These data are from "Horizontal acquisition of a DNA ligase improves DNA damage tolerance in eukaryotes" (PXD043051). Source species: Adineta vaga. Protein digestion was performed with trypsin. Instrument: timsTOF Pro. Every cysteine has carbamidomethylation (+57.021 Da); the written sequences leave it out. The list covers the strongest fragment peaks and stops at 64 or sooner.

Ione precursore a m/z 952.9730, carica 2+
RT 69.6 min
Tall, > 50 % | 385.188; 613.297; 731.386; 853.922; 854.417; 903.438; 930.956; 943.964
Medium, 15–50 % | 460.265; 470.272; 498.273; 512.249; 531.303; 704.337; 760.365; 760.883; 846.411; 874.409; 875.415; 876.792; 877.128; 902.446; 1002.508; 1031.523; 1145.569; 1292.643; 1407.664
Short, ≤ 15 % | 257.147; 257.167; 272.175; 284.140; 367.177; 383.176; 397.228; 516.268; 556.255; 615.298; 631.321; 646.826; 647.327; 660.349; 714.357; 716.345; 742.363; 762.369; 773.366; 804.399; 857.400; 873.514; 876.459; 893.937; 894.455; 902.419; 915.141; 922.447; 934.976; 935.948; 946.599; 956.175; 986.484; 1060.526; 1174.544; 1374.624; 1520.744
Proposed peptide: TPWIDFNKGDAEAWVR (0.99)
Formula: C88H125N23O25
Monoisotopic mass: 1903.9217 Da
Precursor error: +5.1 ppm
Neutral mass: 1903.931 Da
Residues the ladder does not order: W14-R16
Identified fragments:
internal-PW	284.140
b3-18	367.177
b3	385.188
y3	460.265
b4	498.273
internal-PWID	512.249
y9^2+	516.268
y4	531.303
b5	613.297
y11^2+	646.826
y11^2+ iso1	647.327
y5	660.349
y12^2+	704.337
y6-17	714.357
y6	731.386
b6-18	742.363
b6	760.365
y13^2+	760.883
internal-PWIDFN	773.366
y7	846.411
y14^2+	853.922
y14^2+ iso1	854.417
b7-17	857.400
b7	874.409
y15-17^2+	893.937
y15^2+	902.446
y8	903.438
precursor-18^2+	943.964
b8	1002.508
y9	1031.523
y10	1145.569
b10	1174.544
y11	1292.643
b12	1374.624
y12	1407.664
y13	1520.744